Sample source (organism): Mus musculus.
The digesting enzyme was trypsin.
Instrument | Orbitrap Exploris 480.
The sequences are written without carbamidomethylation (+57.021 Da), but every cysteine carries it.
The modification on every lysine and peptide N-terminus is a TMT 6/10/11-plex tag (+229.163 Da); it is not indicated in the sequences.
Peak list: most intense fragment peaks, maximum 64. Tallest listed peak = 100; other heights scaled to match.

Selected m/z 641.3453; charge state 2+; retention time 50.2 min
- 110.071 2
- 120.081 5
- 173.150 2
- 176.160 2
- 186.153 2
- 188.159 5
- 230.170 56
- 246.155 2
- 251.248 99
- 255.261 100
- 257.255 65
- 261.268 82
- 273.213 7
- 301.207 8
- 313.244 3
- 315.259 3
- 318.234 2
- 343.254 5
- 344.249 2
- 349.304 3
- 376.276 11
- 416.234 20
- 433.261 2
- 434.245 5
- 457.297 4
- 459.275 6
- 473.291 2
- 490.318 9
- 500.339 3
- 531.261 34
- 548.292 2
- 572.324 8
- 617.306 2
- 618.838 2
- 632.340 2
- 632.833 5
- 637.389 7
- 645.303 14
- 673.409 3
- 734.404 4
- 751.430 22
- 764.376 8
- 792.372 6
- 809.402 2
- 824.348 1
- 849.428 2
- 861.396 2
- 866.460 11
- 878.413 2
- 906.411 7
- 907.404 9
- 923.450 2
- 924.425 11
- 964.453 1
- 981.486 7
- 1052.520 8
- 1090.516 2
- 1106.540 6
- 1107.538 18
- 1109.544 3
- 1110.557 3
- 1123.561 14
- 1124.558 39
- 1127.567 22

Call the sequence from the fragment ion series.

The precursor's neutral mass is 1280.676 Da, given m/z 641.3453 and charge 2+.

y ladder from the C-terminus, baseline water + proton = 19.018:
y1 376.276: +357.258 = K(+229.16)
y2 490.318: +114.042 = N
y3 637.389: +147.071 = F
y4 751.430: +114.041 = N
y5 866.460: +115.030 = maybe D
y6 981.486: +115.026 = D
Going from the last y ion to the whole peptide (MH+): 300.20 = A with the terminal +229.16

b series, N-terminal end first, starting from the mass of a proton (1.007):
b1 301.207: +300.200 = A with the terminal +229.16
b2 416.234: +115.027 = D
b3 531.261: +115.027 = maybe D
b4 645.303: +114.042 = N
b5 792.372: +147.069 = F
b6 906.411: +114.039 = N
Difference between MH+ less water and the last b ion: 357.26 = K(+229.16)

So far the sequence reads AD[gap 115.027]NFNK, with masses in place of the unread parts.

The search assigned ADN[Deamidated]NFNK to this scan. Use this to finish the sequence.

Gap 115.027 -> N[Deamidated] (115.027)
The whole peptide comes to 1280.677 Da, against 1280.676 measured.

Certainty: confident, 99%
Interpreted peaks: 376.28 is y1+, 490.32 is y2+, 637.39 is y3+, 751.43 is y4+, 866.46 is y5+, 981.49 is y6+, 301.21 is b1+, 416.23 is b2+, 531.26 is b3+, 645.30 is b4+, 792.37 is b5+, 906.41 is b6+, 473.29 is y2-NH3+, 734.40 is y4-NH3+, 849.43 is y5-NH3+, 964.45 is y6-NH3+, 273.21 is a1+, 617.31 is a4+, 764.38 is a5+, 632.34 is prec-H2O++, 632.83 is prec-NH3++, 120.08 is immonium F, 230.17 is tag ion